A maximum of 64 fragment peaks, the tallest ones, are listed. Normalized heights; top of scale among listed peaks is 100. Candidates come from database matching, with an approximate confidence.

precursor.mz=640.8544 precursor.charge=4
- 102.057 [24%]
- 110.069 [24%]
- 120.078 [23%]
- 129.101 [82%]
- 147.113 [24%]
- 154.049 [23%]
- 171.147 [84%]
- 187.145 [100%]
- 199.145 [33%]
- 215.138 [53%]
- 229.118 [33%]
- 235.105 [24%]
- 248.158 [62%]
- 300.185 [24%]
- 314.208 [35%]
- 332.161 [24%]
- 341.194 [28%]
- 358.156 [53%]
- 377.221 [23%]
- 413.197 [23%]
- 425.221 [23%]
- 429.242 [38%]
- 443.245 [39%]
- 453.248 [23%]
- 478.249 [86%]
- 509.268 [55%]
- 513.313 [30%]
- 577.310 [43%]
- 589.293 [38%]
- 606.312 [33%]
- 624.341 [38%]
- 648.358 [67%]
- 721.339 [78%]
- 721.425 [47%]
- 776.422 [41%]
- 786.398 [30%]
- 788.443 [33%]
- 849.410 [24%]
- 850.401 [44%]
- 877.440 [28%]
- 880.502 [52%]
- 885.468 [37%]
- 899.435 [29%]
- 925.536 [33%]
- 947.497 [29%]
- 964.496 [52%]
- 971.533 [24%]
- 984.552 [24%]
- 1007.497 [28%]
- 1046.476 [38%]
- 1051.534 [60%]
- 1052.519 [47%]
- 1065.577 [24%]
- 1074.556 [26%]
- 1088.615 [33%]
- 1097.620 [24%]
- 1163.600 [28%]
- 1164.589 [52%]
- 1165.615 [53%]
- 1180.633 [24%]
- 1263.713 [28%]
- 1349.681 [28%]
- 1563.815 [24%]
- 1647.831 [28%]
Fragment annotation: y1 +K 147.113, y2 +T 248.158, y4 +TE 478.249, y5 +V 577.310, y6 +A 648.358, y7 +Q 776.422, y9 +ST 964.496, y10 +S 1051.534, y11 +I 1164.589, y15 1563.815, y20 2+ 1074.556, b2 +VV 199.145, y1-H2O 129.101, y20-H2O 2+ 1065.577, a2 171.147, internal VTI 314.208, internal KDGK 429.242
Interpretation: VVTIVEEVKDGKVISSTQAVTETK
Confidence: 0.99
Chemical formula: C111H194N28O40; Calculated monoisotopic mass: 2559.4007 Da; Precursor mass error: -4.8 ppm; Explained intensity: 34%; Bond coverage: 12 of 23; Order not shown by the fragments: T3-I4, V5-K9, D10-V13, S16-T17, T21-E22

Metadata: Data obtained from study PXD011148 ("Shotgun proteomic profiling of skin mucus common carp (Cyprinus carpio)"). This sample is of Cyprinus carpio origin. Sample details: material: skin mucus; treatment: Ichthyophthirius multifiliis exposure by cohabitation; time: 1 day post-exposure; group: exposed 1 day. The digesting enzyme was trypsin. Instrument of acquisition: TripleTOF 5600.